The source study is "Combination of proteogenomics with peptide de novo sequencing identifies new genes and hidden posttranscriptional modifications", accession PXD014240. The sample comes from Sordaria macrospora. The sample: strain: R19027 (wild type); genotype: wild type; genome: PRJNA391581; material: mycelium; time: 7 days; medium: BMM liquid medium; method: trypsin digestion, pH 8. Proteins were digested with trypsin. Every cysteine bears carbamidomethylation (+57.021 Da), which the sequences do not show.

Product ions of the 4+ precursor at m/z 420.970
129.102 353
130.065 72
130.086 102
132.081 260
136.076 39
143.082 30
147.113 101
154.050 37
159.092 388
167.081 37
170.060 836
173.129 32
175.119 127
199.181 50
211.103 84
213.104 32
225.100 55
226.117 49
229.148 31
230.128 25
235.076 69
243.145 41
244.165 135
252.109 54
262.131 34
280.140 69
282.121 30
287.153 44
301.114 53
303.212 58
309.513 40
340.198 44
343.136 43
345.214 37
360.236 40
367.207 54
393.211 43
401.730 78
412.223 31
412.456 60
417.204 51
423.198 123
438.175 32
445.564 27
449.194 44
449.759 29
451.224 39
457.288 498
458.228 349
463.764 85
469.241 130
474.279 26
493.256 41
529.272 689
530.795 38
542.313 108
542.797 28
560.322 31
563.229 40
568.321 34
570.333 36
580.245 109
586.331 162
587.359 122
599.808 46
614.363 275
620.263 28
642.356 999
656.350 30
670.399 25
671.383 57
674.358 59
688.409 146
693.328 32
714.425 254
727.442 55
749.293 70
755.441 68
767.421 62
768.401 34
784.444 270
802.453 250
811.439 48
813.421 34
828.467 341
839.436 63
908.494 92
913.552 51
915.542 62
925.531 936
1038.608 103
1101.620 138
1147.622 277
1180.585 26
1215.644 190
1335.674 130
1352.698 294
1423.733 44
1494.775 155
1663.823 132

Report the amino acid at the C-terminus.
Residue: lysine (K).

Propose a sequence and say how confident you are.
WAAHNGEINTLRGNK (prob. 0.99)

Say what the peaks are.
imm(W)	159.092
y(1)-18	129.102
internal EINT	458.228
y(12)	1352.698
y(7)-18	784.444
y(7)	802.453
y(11)	1215.644
y(14)	1494.775
y(6)	688.409
y(12)-17	1335.674
y(5)	587.359
y(1)-17	130.086
y(1)	147.113
y(7)(2+)	401.730
b(7)-17	749.293
internal AAH	280.140
y(8)	915.542
y(6)-17	671.383
internal NGE	301.114
y(11)-17(2+)	599.808
y(13)	1423.733
y(2)-18	243.145
b(5)-17	563.229
y(5)-17	570.333
internal HNGE	438.175
b(5)-17(2+)	282.121
y(8)-17(2+)	449.759
b(6)-17	620.263
y(10)-17(2+)	542.797
y(4)	474.279
a(2)	230.128
y(6)-18	670.399

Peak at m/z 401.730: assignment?
At m/z 401.730: y(7)(2+), corresponding to the last 7 residues (NTLRGNK), charge 2+.